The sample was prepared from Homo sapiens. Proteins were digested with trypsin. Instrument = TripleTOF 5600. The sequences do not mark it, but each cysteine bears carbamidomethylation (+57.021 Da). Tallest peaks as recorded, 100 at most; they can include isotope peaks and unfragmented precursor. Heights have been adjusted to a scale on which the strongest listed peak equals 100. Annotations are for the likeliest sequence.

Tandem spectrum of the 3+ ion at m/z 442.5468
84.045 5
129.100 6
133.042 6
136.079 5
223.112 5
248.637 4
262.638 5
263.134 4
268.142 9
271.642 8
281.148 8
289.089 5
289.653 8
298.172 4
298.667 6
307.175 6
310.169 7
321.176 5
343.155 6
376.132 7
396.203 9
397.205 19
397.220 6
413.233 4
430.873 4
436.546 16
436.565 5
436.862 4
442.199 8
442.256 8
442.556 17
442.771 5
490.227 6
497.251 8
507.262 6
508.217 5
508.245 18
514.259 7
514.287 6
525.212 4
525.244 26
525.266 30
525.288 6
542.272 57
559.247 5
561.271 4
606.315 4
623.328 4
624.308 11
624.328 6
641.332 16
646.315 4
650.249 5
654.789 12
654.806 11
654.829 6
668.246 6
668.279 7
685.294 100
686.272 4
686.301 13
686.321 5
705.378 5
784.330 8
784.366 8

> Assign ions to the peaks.
84.045 → imm E-H2O
133.042 → imm C(cam)
262.638 → b(4)-H2O++
263.134 → y(4)++
268.142 → b(2)-NH3+
271.642 → b(4)++
321.176 → b(5)++
343.155 → y(5)++
376.132 → CQS internal
396.203 → b(3)-NH3+
397.205 → y(3)+
413.233 → b(3)+
436.546 → prec-H2O+++
507.262 → y(4)-H2O+
508.245 → y(4)-NH3+
525.244 → b(4)-NH3+
525.266 → y(4)+
542.272 → b(4)+
623.328 → b(5)-H2O+
624.308 → b(5)-NH3+
641.332 → b(5)+
668.279 → y(5)-NH3+
685.294 → y(5)+
686.301 → y(5)+ iso1
784.330 → b(6)-NH3+
784.366 → y(6)+

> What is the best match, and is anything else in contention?
- QRQEVCQSYK [0.99]